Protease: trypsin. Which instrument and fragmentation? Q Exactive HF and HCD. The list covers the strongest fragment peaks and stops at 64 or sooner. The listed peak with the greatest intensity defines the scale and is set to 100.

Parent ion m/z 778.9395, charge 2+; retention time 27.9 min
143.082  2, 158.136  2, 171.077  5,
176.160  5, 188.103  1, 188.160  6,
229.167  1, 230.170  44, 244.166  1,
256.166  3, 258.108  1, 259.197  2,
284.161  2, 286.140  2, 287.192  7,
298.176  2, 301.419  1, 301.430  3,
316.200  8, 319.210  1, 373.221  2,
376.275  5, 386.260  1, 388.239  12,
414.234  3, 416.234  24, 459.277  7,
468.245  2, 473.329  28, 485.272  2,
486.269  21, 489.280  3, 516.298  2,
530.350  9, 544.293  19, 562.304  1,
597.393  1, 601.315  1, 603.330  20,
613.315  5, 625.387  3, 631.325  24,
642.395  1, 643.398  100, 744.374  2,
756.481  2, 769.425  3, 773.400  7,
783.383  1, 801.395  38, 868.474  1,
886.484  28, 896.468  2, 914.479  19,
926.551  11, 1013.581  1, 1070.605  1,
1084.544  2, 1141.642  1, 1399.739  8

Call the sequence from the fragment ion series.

With m/z 778.9395 and charge 2+, the precursor has a neutral mass of 1555.864 Da.

The y ladder begins at 19.018 (water plus a proton) and is read from the C-terminus:
y1 376.275: +357.257 = K(+229.16)
y2 473.329: +97.054 = P
y3 530.350: +57.021 = G
y4 643.398: +113.048 = P(+15.99)
y5 756.481: +113.083 = L/I
y 926.551: +170.070 = an unread stretch
y 1013.581: +87.030 = S
y 1070.605: +57.024 = G
y 1141.642: +71.037 = A
The last y ion falls 415.23 short of MH+, which corresponds to a gap, perhaps W, or A + D, or E + G, after taking off the terminal +229.16

The b series goes from the N-terminus, and its starting value is a proton (1.007):
b1 287.192: +286.185 = G with the terminal +229.16
b2 416.234: +129.042 = E
b 544.293: +128.059 = a gap, perhaps Q, or A + G
b 631.325: +87.032 = S
b 744.374: +113.049 = P(+15.99)
b 801.395: +57.021 = G
b 914.479: +113.084 = L/I
b 1084.544: +170.065 = an unread stretch
What remains between the final b ion and the whole peptide (MH+, less water)? 454.32 = a gap, perhaps K(+229.16) + P

The peptide (tmt)-GEAGSP(ox)GIP(ox)GPK(tmt) is the match, with a theoretical mass of 1555.861 Da. The masses do not tell L from I, so that choice is not read from the ladders.

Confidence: 90%
Explained peaks: 143.08 -> internal-P(ox)G-CO, 171.08 -> internal-P(ox)G, 230.17 -> tag ion, 258.11 -> internal-EAG, 259.20 -> a1, 284.16 -> internal-P(ox)GI, 287.19 -> b1, 376.28 -> y1, 388.24 -> a2, 416.23 -> b2, 459.28 -> a3, 473.33 -> y2, 516.30 -> a4, 530.35 -> y3, 544.29 -> b4, 603.33 -> a5, 613.32 -> b5-H2O, 625.39 -> y4-H2O, 631.33 -> b5, 643.40 -> y4, 744.37 -> b6, 756.48 -> y5, 773.40 -> a7, 783.38 -> b7-H2O, 801.40 -> b7, 886.48 -> a8, 896.47 -> b8-H2O, 914.48 -> b8, 926.55 -> y7, 1013.58 -> y8, 1070.61 -> y9, 1084.54 -> b10, 1141.64 -> y10